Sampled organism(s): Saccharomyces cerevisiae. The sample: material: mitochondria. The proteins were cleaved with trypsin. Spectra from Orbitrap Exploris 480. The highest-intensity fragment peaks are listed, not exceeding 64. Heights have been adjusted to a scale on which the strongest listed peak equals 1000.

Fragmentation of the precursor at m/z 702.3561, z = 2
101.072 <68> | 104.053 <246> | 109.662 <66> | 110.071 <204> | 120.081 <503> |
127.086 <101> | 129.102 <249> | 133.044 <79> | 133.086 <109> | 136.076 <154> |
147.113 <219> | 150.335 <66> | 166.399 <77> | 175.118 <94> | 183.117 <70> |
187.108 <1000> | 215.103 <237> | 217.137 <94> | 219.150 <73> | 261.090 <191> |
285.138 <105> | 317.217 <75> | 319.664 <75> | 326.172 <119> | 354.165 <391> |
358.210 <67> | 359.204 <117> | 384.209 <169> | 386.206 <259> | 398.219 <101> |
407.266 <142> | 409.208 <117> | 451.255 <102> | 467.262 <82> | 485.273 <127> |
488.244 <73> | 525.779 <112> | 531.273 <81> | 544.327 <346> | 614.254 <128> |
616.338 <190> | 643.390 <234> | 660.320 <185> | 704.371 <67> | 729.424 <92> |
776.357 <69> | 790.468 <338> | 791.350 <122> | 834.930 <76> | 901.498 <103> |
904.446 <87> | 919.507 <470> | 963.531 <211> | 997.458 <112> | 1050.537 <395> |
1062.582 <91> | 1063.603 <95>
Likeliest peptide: (pyro)-QEIMEFVHFLK
Reliability: secure, 99%
Mods: cyclisation to pyroglutamate on the N-terminus | Elemental formula: C67H98N14O17S | Monoisotopic mass: 1402.6955 Da | Share of listed intensity explained: 52% | Bond coverage: 7 of 10 | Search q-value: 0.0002 | Protein match: Mitochondrial inner membrane m-AAA protease component YTA10 (AFG3, P39925) | Protein positions: 298-308 | Species: Saccharomyces cerevisiae | Order taken from the database: Q1-I3, F9-L10
Peak assignments: imm(Q) (101.072), imm(M) (104.053), imm(H) (110.071), imm(F) (120.081), y1-H2O (129.102), y1 (147.113), int(ME) (261.090), int(HF) (285.138), a3 (326.172), b3 (354.165), int(HFL) (398.219), y3 (407.266), y7-H2O++ (451.255), y8++ (525.779), int(FVHF) (531.273), y4 (544.327), b5 (614.254), y5 (643.390), y6 (790.468), y7-H2O (901.498), y7 (919.507), b8 (997.458), y8 (1050.537)